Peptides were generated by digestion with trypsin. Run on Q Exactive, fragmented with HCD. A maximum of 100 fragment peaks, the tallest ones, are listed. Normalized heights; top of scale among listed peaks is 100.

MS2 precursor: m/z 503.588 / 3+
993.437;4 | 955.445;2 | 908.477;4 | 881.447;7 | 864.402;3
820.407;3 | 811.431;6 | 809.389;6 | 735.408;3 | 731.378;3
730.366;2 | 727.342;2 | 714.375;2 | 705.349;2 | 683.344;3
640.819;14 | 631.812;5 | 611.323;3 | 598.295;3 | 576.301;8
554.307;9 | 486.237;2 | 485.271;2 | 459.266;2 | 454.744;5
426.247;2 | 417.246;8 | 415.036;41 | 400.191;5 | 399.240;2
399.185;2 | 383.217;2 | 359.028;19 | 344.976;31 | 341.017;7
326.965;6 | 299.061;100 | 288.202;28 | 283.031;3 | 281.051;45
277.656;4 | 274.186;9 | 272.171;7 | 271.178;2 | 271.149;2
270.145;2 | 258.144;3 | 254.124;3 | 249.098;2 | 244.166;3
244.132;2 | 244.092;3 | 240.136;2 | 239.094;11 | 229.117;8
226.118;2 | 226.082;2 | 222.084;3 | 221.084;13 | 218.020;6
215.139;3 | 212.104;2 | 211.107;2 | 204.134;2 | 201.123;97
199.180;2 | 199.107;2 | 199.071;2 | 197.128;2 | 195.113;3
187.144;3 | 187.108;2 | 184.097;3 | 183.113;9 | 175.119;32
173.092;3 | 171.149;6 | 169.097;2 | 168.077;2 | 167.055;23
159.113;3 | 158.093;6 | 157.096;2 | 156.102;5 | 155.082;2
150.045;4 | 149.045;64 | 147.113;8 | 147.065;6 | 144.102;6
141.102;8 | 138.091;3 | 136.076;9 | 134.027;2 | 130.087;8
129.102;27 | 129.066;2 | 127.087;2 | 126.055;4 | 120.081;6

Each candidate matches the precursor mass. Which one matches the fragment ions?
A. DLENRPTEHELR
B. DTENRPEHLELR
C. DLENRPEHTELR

A = DLENRPTEHELR. Matches among the b and y ions: 11 for A, 3 for B and 7 for C.

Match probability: 99%
Explained peaks: 158.093: y1-NH3, 175.119: y1, 201.123: a2, 211.107: b2-H2O, 229.117: b2, 271.178: y2-NH3, 277.656: y4 2+, 288.202: y2, 400.191: ENR internal, 417.246: y3, 554.307: y4, 576.301: y9 2+, 631.812: y10-H2O 2+, 640.819: y10 2+, 683.344: y5, 881.447: y7, 955.445: b8